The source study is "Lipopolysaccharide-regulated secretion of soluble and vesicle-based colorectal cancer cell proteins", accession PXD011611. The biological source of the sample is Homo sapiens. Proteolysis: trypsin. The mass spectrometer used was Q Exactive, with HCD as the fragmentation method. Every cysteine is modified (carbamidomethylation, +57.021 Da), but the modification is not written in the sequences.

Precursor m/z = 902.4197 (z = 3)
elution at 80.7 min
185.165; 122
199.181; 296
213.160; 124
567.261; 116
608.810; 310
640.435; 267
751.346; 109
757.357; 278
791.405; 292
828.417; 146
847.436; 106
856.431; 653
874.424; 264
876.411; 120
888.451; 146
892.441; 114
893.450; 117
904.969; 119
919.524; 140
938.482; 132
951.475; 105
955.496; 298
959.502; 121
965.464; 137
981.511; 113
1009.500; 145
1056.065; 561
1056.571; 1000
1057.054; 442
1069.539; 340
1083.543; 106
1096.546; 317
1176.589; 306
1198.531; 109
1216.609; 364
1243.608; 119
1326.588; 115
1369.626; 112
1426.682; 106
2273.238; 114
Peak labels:
757.357: b7
856.431: b8 +V
955.496: b9 +V
1069.539: b10 +N
1216.609: b11 +F
608.810: b11++
938.482: b9-NH3
Best match: RDTAQQGVVNFPYDDFIQCVM(+15.99)SV - weak
Precursor neutral mass: 2704.237 Da